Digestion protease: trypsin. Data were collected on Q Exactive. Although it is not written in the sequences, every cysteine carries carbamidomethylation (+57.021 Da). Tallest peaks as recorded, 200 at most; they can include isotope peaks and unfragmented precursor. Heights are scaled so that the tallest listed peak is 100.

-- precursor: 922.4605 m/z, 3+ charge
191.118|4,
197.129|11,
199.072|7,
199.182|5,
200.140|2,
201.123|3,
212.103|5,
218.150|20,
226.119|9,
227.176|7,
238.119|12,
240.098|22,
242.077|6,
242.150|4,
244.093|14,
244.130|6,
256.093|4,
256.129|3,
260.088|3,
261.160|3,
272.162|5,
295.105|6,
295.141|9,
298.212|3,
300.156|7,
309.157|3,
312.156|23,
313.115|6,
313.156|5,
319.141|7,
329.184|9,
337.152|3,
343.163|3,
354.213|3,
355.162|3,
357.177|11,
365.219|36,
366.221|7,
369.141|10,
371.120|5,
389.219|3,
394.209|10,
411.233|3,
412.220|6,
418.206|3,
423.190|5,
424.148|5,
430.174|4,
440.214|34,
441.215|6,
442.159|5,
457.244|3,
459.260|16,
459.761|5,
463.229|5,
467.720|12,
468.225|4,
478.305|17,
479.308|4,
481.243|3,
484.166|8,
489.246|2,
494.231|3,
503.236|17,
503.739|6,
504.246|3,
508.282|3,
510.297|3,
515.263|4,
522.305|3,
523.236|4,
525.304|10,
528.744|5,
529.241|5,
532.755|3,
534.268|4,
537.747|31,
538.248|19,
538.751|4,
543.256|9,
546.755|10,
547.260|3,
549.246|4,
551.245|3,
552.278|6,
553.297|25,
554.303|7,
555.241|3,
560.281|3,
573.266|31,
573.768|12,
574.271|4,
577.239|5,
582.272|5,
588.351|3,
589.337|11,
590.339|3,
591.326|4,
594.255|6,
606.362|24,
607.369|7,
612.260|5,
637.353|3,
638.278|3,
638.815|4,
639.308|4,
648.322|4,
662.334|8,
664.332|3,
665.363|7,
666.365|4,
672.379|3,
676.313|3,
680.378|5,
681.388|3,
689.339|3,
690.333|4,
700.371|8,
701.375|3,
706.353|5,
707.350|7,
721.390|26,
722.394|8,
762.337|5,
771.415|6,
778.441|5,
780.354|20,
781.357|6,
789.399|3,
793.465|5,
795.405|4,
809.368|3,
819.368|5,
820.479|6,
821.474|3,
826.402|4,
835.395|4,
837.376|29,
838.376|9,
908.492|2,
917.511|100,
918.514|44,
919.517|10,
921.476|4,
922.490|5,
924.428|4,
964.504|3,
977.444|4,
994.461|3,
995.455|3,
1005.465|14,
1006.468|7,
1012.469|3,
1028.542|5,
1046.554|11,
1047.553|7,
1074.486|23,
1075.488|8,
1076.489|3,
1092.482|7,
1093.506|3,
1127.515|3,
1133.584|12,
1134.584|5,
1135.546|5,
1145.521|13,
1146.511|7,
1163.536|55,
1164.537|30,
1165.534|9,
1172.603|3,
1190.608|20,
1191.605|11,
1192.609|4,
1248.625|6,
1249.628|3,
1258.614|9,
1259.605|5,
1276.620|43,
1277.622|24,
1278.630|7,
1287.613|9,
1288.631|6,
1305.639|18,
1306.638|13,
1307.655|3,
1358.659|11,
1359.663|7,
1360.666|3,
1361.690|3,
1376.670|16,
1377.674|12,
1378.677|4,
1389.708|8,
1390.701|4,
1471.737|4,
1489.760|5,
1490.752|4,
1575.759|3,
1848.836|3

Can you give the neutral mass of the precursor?
Applying (m/z − 1.00728) × 3 yields 2764.360 Da.

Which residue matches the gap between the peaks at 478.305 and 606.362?
The two peaks differ by 128.057; this matches glutamine (Q), residue mass 128.059.

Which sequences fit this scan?
[Gln->pyro-Glu]-QQEDKPAGPASALLADGSEPVDQIFAK 0.99

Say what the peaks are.
internal-PV 197.129
internal-LL-CO 199.182
y2-H2O 200.140
y2-NH3 201.123
a2 212.103
y2 218.150
internal-PAG 226.119
internal-LL 227.176
internal-PAS-H2O 238.119
b2 240.098
internal-DGS-H2O 242.077
internal-QI 242.150
internal-DQ 244.093
internal-DK 244.130
internal-PAS 256.129
internal-DGS 260.088
internal-IF 261.160
internal-SAL 272.162
internal-ALL 298.212
internal-LAD 300.156
internal-PVD 312.156
internal-PVD isotope 313.156
internal-VDQ 343.163
internal-KPAG 354.213
b6 2+ 355.162
internal-DQI 357.177
y3 365.219
y3 isotope 366.221
b3 369.141
internal-QIF 389.219
internal-PAGPA 394.209
internal-DKPA 412.220
internal-PVDQ 440.214
internal-PVDQ isotope 441.215
y8 2+ 459.260
y8 2+ isotope 459.761
b9 2+ 467.720
b9 2+ isotope 468.225
y4 478.305
y4 isotope 479.308
internal-PAGPAS 481.243
b4 484.166
b10-H2O 2+ 494.231
b10 2+ 503.236
b10 2+ isotope 503.739
internal-DQIF 504.246
y9-NH3 2+ 515.263
b11-H2O 2+ 537.747
b11-H2O 2+ isotope 538.248
b11-H2O 2+ 2nd isotope 538.751
b11 2+ 546.755
b11 2+ isotope 547.260
internal-PVDQI 553.297
internal-PVDQI isotope 554.303
b12-H2O 2+ 573.266
b12-H2O 2+ isotope 573.768
b12-H2O 2+ 2nd isotope 574.271
b12 2+ 582.272
y5-NH3 589.337
y5-NH3 isotope 590.339
b5-H2O 594.255
y5 606.362
y5 isotope 607.369
b5 612.260
b13 2+ 638.815
internal-PVDQIF 700.371
internal-PVDQIF isotope 701.375
y6 721.390
y6 isotope 722.394
b7-H2O 762.337
b7 780.354
b7 isotope 781.357
b8-H2O 819.368
b8 837.376
b8 isotope 838.376
y8 917.511
y8 isotope 918.514
y8 2nd isotope 919.517
b10 1005.465
b10 isotope 1006.468
y9-H2O 1028.542
y9 1046.554
y9 isotope 1047.553
b11-H2O 1074.486
b11-H2O isotope 1075.488
b11-H2O 2nd isotope 1076.489
y10 1133.584
y10 isotope 1134.584
a12 1135.546
b12-H2O 1145.521
b12 1163.536
b12 isotope 1164.537
b12 2nd isotope 1165.534
y11-H2O 1172.603
y11 1190.608
y11 isotope 1191.605
y11 2nd isotope 1192.609
a13 1248.625
a13 isotope 1249.628
b13-H2O 1258.614
b13 1276.620
b13 isotope 1277.622
b13 2nd isotope 1278.630
y12-H2O 1287.613
y12 1305.639
y12 isotope 1306.638
y13-H2O 1358.659
y13-H2O isotope 1359.663
y13-H2O 2nd isotope 1360.666
y13 1376.670
y13 isotope 1377.674
y13 2nd isotope 1378.677
b14 1389.708
b14 isotope 1390.701
y14-H2O 1471.737
y14 1489.760
y14 isotope 1490.752
b16 1575.759

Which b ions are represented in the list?
b2, b3, b4, b5, b6, b7, b8, b9, b10, b11, b12, b13, b14 and b16.

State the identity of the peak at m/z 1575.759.
The ion at m/z 1575.759 is b16, corresponding to the first 16 residues (QQEDKPAGPASALLAD), charge 1+.

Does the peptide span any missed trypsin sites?
No.